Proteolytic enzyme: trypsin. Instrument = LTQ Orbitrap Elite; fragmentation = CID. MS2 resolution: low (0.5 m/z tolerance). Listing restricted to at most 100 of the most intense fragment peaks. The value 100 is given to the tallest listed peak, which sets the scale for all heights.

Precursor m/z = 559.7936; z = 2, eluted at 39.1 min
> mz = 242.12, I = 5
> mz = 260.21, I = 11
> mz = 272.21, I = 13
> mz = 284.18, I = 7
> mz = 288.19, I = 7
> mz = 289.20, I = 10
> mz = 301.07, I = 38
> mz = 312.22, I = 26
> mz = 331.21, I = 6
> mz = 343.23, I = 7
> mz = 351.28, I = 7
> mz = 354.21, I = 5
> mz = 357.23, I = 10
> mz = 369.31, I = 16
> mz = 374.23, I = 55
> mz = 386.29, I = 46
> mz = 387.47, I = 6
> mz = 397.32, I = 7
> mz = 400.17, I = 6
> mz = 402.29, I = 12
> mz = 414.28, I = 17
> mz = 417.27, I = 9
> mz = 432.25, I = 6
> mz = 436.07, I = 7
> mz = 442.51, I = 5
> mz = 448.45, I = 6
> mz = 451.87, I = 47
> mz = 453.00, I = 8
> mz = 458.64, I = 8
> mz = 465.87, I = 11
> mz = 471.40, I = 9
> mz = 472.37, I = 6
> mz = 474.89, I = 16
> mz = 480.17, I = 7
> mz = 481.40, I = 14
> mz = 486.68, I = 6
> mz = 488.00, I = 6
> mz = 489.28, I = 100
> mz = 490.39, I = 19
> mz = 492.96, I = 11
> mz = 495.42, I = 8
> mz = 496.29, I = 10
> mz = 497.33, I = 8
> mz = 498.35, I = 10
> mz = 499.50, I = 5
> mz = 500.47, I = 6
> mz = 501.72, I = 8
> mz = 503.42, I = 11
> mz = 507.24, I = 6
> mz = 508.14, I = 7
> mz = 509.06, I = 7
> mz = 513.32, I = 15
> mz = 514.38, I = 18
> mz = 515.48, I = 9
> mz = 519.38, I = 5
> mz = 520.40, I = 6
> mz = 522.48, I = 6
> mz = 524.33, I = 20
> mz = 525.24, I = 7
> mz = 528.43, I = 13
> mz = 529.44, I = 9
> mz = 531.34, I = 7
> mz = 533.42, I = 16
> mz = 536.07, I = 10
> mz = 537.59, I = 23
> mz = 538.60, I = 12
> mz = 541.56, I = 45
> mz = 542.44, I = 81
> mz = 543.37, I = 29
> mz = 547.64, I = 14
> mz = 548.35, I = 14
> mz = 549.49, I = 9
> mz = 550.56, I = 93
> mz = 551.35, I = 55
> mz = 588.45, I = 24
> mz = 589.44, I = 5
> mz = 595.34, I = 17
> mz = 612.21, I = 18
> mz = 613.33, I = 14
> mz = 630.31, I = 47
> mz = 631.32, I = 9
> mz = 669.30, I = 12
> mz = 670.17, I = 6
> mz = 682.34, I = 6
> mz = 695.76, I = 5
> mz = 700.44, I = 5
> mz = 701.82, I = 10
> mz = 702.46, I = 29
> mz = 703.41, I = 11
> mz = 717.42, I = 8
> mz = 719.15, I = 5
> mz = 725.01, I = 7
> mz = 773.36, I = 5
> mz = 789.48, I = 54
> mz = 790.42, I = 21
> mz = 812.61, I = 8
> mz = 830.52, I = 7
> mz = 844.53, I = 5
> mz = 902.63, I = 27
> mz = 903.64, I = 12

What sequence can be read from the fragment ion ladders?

The neutral mass calculated from the precursor m/z 559.7936 and charge 2+ is 1117.573 Da.

y ladder, starting at 19.018 for water plus a proton, read from the C-terminus:
y2 289.20: +270.18 = a gap that fits N + R (order open)
y3 402.29: +113.09 = L/I
y4 489.28: +86.99 = S
y5 588.45: +99.17 = V
y6 702.46: +114.01 = N
y7 789.48: +87.02 = S
y8 902.63: +113.15 = L/I
Step from the final y ion to the whole peptide (MH+): 215.95 = a gap that fits C + L/I, or D + T, or E + S (order open)

b ions in order from the N-terminus, measured from a proton (1.007):
b 417.27: +416.26 = a gap, not read here
b 531.34: +114.07 = N
b 630.31: +98.97 = V
b 717.42: +87.11 = S
b 830.52: +113.10 = L/I
From the last b ion to the whole peptide (MH+ - H2O): 270.05 = a gap that fits N + R (order open)

What the steps support is <gap 215.95>LSNVSL<gap 270.18>; they leave the rest open. Each L may be isoleucine.

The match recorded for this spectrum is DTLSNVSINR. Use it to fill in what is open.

215.95: DT, 216.075 by calculation
270.18: NR, 270.144 by calculation
The whole peptide comes to 1117.573 Da, against 1117.573 measured.

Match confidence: 0.99
Explained peaks:
272.21	y2-17
289.20	y2
312.22	b3-18
402.29	y3
417.27	b4
451.87	y8^2+
489.28	y4
490.39	y4 isotope
513.32	b5-18
531.34	b5
550.56	p-18^2+
588.45	y5
589.44	y5 isotope
630.31	b6
631.32	b6 isotope
700.44	b7-17
702.46	y6
703.41	y6 isotope
717.42	b7
789.48	y7
790.42	y7 isotope
830.52	b8
902.63	y8
903.64	y8 isotope